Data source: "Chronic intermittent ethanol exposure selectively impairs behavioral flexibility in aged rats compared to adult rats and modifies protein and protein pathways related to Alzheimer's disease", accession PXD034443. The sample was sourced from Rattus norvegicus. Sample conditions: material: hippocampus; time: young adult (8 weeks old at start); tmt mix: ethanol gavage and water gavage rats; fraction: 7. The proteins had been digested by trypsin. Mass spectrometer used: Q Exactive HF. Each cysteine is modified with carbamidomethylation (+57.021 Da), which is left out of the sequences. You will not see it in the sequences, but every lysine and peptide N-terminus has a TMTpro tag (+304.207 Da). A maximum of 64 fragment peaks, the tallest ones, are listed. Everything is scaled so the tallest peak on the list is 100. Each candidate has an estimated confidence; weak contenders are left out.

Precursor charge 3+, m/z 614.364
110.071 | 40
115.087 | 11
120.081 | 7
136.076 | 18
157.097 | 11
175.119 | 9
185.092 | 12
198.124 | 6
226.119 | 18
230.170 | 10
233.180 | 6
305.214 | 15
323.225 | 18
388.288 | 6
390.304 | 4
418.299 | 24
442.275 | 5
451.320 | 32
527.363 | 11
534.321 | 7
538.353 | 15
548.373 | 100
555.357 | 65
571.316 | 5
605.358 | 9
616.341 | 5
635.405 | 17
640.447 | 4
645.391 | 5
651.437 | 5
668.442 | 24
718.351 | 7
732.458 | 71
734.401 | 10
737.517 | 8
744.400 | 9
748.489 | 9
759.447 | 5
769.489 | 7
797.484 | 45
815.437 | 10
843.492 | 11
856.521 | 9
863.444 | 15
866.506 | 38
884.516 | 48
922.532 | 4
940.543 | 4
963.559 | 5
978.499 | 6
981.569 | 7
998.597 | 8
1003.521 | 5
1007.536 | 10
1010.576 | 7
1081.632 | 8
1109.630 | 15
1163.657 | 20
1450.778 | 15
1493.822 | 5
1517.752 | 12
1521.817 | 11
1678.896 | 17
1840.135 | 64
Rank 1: LHLESPQPSPK (secure)
Modified residues: only the fixed ones | Theoretical neutral mass: 1840.0704 Da | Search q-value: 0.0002 | Neutral mass: 1840.070 Da | Order not shown by the fragments: none
Peaks accounted for: imm(H) (110.071) | internal SP-CO (157.097) | internal SP (185.092) | internal PQ-CO (198.124) | internal PQ (226.119) | intact tag (305.214) | a1 (390.304) | b1 (418.299) | y1 (451.320) | a2 (527.363) | y2 (548.373) | b2 (555.357) | y3 (635.405) | a3 (640.447) | b3 (668.442) | y4 (732.458) | a4 (769.489) | b4 (797.484) | y5-NH3 (843.492) | a5 (856.521) | b5-H2O (866.506) | b5 (884.516) | y6-NH3 (940.543) | b6-H2O (963.559) | b6 (981.569) | a7 (1081.632) | b7 (1109.630)